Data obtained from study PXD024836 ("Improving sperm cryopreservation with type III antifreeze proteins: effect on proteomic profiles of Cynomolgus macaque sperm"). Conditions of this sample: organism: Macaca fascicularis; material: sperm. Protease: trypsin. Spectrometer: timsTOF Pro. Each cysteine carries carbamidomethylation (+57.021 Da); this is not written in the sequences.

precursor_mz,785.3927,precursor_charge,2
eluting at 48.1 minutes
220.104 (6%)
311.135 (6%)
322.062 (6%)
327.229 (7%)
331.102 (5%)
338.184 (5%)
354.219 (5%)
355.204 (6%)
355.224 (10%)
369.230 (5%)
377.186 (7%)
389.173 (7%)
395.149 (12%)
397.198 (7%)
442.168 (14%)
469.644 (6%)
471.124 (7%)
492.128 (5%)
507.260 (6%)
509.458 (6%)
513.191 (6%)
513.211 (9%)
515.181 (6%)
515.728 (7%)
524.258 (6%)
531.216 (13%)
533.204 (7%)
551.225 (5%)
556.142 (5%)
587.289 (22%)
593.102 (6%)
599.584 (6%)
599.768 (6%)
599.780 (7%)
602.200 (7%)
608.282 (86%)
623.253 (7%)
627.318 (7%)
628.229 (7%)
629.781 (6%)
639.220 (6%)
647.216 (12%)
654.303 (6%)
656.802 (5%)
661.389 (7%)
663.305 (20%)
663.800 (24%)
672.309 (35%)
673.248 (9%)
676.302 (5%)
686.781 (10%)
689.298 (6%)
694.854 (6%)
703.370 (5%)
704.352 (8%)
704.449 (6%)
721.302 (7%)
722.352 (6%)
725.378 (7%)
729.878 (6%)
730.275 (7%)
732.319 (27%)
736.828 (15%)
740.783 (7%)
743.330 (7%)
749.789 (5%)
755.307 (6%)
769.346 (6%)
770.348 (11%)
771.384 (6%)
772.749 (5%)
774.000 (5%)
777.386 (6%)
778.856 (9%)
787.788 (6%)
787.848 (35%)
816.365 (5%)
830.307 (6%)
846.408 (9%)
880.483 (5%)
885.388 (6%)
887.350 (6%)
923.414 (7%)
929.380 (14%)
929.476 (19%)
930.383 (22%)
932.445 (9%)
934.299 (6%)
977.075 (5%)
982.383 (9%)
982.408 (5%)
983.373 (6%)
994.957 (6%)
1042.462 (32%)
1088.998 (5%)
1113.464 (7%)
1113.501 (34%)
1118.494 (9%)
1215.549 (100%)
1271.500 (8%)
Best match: LLQPGESLGSYSYR
Probability: 99%
Chemical formula: C70H108N18O23
Theoretical neutral mass: 1568.7835 Da
Intensity explained: 32%
Bonds covered: 7 of 13
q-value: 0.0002
Neutral mass: 1568.771 Da
Order not fixed by the main ion series: G5-E6, G9-S12, Y13-R14
Marked peaks:
ion	m/z
y2	338.184
y6	732.319
y8	932.445
y10	1118.494
y11	1215.549
y11^2	608.282
y12^2	672.309
b3	355.224
b7	725.378
y11-NH3^2	599.768
y12-H2O^2	663.305
y12-NH3^2	663.800